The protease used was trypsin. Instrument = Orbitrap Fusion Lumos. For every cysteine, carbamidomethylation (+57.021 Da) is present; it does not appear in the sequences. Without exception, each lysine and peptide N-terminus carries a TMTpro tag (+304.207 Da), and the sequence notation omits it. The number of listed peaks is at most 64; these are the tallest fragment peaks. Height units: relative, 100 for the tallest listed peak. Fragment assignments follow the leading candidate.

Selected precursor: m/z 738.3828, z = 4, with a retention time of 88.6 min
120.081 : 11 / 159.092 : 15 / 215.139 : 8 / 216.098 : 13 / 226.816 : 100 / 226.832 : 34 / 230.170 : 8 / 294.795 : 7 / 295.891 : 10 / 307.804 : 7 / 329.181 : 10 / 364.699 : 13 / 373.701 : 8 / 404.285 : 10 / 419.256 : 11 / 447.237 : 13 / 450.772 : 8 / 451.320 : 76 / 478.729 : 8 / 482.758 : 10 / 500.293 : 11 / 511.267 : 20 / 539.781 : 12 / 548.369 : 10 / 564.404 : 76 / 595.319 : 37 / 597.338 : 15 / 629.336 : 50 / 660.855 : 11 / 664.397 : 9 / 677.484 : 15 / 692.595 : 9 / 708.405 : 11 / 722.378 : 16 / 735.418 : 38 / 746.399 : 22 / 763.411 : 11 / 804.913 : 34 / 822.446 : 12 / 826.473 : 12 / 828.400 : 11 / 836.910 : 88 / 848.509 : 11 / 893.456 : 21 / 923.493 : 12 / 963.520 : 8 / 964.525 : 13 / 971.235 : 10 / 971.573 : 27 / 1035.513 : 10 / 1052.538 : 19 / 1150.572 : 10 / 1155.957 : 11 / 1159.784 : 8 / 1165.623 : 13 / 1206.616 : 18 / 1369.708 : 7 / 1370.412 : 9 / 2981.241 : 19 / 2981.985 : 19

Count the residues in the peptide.
It contains 19 residues.

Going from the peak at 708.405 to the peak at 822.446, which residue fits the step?
The distance between the peaks is 114.041, which fits the residue mass of asparagine (N), 114.043.

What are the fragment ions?
mz,ion
836.91,b8^2
629.34,b5^2
595.32,y5
893.46,b9^2
1052.54,y9
722.38,b6^2
159.09,imm(W)
1165.62,y10
822.45,y7
923.49,y8
828.40,b8-NH3^2
708.41,y6
500.29,b3^2
120.08,imm(F)
329.18,int. TNL
1035.51,y9-NH3

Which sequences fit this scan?
1) M(ox)KDEEWNDIIETNLSSVFR, confident, 99%